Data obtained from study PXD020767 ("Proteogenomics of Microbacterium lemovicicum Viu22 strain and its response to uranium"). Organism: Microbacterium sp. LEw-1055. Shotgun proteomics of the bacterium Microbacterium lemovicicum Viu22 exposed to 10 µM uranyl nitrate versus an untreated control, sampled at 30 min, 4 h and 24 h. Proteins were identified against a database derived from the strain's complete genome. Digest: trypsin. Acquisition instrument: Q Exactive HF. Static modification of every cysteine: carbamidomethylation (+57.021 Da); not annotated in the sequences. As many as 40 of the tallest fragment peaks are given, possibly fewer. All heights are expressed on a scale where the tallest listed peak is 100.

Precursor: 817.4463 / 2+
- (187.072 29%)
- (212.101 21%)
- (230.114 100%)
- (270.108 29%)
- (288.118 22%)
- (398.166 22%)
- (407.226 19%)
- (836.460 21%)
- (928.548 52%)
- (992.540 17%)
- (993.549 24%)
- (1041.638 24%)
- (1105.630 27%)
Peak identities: internal-TQ (230.114), y9-CH4SO (928.548), b3-H2O (270.108), b2 (187.072), y10 (1105.630), b3 (288.118), b4-H2O (398.166), y7 (836.460), internal-TQ-H2O (212.101), y3 (407.226), y9 (992.540)
Top candidate: GETQILGVTTLNM[Oxidation]LK 90%
Modified residues: oxidation on M13; Formula: C70H124N18O24S; Precursor error: +1.5 ppm; Share of listed intensity explained: 88%; Cleavages seen: 6 of 14; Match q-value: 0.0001